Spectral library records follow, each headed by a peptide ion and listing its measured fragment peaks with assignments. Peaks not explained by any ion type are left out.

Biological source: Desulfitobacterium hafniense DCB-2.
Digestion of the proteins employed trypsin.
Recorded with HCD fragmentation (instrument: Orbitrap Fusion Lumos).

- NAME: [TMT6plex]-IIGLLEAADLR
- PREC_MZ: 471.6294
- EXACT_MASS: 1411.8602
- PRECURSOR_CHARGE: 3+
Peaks
[102.055, 83] immonium E
[115.087, 24] int. AA-CO
[143.082, 17] int. AA
[158.093, 57] y1-NH3
[173.093, 22] int. EA-CO
[175.120, 196] y1
[183.077, 20] int. EA-H2O
[187.072, 17] int. AD
[201.088, 18] int. EA
[201.124, 44] int. DL-CO
[215.140, 51] int. LE-CO
[229.119, 21] int. DL
[230.171, 161] tag ion
[243.135, 49] int. LE
[258.110, 56] int. AAD
[271.178, 86] y2-NH3
[288.204, 972] y2
[315.261, 149] a1
[343.256, 257] b1
[386.205, 29] y3-NH3
[403.232, 102] y3
[428.346, 27] a2
[456.341, 162] b2
[457.242, 17] y4-NH3
[474.269, 123] y4
[513.362, 999] b3
[545.306, 303] y5
[598.452, 275] a4
[626.447, 712] b4
[656.339, 81] y6-H2O
[674.349, 288] y6
[711.536, 23] a5
[739.531, 150] b5
[787.433, 51] y7
[868.574, 35] b6
Match confidence: very high